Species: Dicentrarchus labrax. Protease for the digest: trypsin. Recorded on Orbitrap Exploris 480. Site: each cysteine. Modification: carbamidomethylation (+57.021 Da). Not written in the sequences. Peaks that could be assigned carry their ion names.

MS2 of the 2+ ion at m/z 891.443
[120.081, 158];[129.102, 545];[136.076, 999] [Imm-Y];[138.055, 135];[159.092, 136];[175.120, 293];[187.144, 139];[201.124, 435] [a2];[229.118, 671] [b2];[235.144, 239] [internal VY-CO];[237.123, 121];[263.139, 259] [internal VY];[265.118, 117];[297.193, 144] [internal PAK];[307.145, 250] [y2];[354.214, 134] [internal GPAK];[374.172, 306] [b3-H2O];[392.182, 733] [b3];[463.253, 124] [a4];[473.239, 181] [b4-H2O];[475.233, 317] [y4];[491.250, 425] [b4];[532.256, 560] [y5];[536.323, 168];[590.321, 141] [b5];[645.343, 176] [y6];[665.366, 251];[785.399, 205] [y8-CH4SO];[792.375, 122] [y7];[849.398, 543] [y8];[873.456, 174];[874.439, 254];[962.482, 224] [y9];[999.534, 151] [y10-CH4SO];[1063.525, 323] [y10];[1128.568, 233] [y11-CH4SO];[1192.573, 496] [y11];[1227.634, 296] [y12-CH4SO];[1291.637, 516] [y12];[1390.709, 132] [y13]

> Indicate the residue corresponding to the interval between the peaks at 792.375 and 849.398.
The gap comes to 57.023. The residue that fits is glycine (G), residue mass 57.021.

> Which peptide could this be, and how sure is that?
EVYVVETLGM(ox)IGPAKC (0.99)

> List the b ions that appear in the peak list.
b2, b3, b4 and b5.

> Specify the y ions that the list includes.
y2, y4, y5, y6, y7, y8, y9, y10, y11, y12 and y13.